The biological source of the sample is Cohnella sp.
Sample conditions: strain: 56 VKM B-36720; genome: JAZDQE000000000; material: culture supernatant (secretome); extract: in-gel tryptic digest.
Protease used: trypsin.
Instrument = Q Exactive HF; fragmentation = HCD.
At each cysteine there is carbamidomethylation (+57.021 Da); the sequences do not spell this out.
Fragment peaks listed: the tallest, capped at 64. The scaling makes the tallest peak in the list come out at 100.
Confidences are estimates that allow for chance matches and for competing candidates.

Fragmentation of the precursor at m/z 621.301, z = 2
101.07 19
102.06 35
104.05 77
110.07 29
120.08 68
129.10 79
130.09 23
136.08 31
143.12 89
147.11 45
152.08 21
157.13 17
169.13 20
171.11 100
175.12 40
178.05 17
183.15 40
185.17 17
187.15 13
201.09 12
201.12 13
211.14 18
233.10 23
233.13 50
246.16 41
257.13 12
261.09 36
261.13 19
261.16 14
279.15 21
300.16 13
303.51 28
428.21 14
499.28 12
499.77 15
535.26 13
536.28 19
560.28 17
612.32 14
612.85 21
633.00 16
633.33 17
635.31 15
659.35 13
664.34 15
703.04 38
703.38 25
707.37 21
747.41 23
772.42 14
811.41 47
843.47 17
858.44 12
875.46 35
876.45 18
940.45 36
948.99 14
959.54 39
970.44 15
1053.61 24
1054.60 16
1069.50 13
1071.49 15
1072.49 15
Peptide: GLMEFQEM(ox)LK 99%
Modified residues: oxidation on M8 | Elemental formula: C54H88N12O17S2 | Matched intensity: 41% | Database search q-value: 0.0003 | Observed mass: 1240.587 Da
Fragment matches:
101.07  imm(Q)
102.06  imm(E)
104.05  imm(M)
120.08  imm(F)
129.10  y1-H2O
130.09  y1-NH3
143.12  a2
147.11  y1
171.11  b2
664.34  y5
747.41  y6-CH4SO
811.41  y6
876.45  y7-CH4SO
940.45  y7
1071.49  y8
1072.49  y8 M+1